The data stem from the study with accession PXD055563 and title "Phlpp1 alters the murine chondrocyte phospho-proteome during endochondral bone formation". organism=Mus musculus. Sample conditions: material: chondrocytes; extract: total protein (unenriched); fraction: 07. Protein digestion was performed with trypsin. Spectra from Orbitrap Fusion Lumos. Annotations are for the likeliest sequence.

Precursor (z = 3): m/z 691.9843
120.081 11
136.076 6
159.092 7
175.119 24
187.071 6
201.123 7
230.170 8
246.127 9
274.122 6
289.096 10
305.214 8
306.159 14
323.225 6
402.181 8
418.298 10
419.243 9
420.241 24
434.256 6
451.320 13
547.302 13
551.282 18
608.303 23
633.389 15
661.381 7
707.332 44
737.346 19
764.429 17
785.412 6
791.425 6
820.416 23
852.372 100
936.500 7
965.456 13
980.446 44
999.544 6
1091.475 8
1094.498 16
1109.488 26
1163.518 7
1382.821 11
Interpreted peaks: 175.119 is y1, 306.159 is y2, 419.243 is y3, 547.302 is y4, 707.332 is y5, 820.416 is y6, 980.446 is y7, 1109.488 is y8, 420.241 is b1, 551.282 is b2, 608.303 is b3, 737.346 is b4, 852.372 is b5, 965.456 is b6, 1094.498 is b7, 1091.475 is y8-H2O, 187.071 is internal GE, 246.127 is internal C(cam)L-CO, 274.122 is internal C(cam)L, 289.096 is internal C(cam)Q, 402.181 is internal LC(cam)Q, 305.214 is tag ion
ID: (tmtpro)-DMGEDLEC(cam)LC(cam)QIMR
Reliability: very strong
Modified residues: a TMTpro tag on the N-terminus, carbamidomethylation on C8 and carbamidomethylation on C10 | Error: -0.6 ppm | Intensity explained: 75% | Bonds covered: 13 of 13 | Measured neutral mass: 2072.931 Da